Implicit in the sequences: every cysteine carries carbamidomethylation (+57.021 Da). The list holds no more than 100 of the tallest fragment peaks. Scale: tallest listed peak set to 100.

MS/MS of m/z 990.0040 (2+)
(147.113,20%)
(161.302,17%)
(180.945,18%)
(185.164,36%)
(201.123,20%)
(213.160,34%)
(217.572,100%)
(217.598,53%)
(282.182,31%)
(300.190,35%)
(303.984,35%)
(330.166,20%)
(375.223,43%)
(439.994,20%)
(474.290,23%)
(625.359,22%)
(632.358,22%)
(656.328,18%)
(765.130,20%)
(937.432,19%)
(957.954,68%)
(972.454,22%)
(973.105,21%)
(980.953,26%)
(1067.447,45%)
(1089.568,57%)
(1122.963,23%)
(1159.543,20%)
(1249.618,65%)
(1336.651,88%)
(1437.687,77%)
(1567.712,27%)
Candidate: LVSLETSCTPGTTSAVLDK 0.99
Formula: C83H143N21O32S; Calculated monoisotopic mass: 1977.9929 Da; Precursor error: +0.3 ppm; Explained intensity: 52%; Backbone bonds with an ion: 10 of 18; Protein: Elastin microfibril interfacer 3 (EMILIN3, F1N2E4); Location: 638-656; Taxon: Bos taurus; Observed mass: 1977.993 Da
Ion assignments: 147.113 (y1), 375.223 (y3), 474.290 (y4), 632.358 (y6), 1089.568 (y11), 1249.618 (y12), 1336.651 (y13), 1437.687 (y14), 213.160 (b2), 300.190 (b3), 282.182 (b3-H2O), 625.359 (b6-H2O), 185.164 (a2), 201.123 (internal-SL), 330.166 (internal-SLE)

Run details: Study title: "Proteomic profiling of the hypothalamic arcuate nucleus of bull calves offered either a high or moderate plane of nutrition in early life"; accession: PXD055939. The analysed material came from Bos taurus. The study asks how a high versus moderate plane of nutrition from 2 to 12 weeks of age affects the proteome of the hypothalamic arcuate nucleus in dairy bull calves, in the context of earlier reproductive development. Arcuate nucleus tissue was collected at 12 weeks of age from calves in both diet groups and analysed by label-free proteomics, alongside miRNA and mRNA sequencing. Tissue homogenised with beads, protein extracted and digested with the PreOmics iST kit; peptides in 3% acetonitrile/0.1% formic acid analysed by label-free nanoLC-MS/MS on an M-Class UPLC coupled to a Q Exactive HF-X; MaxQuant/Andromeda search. Digestion was done with trypsin. The fragments were produced by HCD.